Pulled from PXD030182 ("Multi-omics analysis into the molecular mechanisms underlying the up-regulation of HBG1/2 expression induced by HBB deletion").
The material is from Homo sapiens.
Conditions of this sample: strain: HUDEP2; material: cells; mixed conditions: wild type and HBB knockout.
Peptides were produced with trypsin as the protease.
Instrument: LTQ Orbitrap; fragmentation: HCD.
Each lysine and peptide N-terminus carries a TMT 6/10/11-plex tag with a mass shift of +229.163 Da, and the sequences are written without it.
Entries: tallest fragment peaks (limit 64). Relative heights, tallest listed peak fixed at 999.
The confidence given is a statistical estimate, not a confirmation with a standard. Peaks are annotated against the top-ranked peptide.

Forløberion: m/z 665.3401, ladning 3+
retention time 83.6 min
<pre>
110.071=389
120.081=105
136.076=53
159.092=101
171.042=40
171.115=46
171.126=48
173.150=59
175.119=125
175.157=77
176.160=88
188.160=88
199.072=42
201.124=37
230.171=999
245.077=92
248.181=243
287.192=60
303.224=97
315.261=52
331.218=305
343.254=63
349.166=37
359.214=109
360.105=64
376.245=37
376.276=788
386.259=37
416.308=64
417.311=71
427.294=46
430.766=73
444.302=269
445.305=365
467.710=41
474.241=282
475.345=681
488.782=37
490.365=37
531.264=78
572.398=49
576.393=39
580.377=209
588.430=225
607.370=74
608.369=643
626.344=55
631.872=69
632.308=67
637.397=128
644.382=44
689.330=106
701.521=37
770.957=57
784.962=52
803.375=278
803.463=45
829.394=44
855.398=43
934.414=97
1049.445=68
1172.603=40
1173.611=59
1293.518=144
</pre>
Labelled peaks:
| m/z | ion |
|---|---|
| 376.276 | y1+ |
| 475.345 | y2+ |
| 588.430 | y3+ |
| 701.521 | y4+ |
| 359.214 | b1+ |
| 474.241 | b2+ |
| 531.264 | b3+ |
| 632.308 | b4+ |
| 689.330 | b5+ |
| 803.375 | b6+ |
| 934.414 | b7+ |
| 1049.445 | b8+ |
| 1293.518 | b10+ |
| 331.218 | a1+ |
| 360.105 | int(DED) |
| 230.171 | cleaved tag |
Assignment: EN[+0.9840]GTGNMDEDLLVK
Probability correct: 90%
Modified residues: deamidation on N2
Molecular formula: C78[13C]8H142N18[15N]2O31S
Monoisotopic mass: 1993.0080 Da
Share of listed intensity explained: 48%
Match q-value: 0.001
Taxon: Homo sapiens
Neutral mass: 1992.998 Da
Order not shown by the fragments: E9-D10